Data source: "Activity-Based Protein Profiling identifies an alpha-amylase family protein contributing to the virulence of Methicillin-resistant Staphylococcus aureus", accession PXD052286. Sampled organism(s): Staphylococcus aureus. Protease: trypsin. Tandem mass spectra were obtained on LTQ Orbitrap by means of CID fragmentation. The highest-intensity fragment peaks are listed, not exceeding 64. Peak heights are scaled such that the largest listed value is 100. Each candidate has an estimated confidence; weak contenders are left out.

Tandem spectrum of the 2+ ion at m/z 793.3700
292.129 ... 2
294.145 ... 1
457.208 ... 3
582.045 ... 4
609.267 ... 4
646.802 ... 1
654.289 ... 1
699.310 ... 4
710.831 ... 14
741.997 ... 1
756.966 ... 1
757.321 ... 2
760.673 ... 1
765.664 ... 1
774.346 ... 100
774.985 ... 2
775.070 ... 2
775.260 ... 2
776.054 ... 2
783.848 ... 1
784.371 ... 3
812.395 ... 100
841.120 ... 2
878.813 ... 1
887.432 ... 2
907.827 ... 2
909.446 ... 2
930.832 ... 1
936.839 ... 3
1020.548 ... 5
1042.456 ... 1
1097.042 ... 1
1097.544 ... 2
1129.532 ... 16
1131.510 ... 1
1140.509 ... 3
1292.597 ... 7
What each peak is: 294.145 y2 +QF, 457.208 y3 +Y, 774.346 y6 +PGY, 887.432 y7 +I, 699.310 b6, 812.395 b7 +I, 909.446 b8 +P, 1129.532 b10 +GY, 1292.597 b11 +Y, 646.802 b11^2+, 710.831 b12^2+ +Q, 757.321 y6-NH3, 1131.510 y9-H2O, 784.371 precursor-H2O^2+, 292.129 int YQ, 609.267 int PGYYQ
Shortlist:
* GIEHDFIPGYYQF: 99%
Calculated monoisotopic mass: 1584.7249 Da; Intensity explained: 87%; Bonds covered: 6 of 12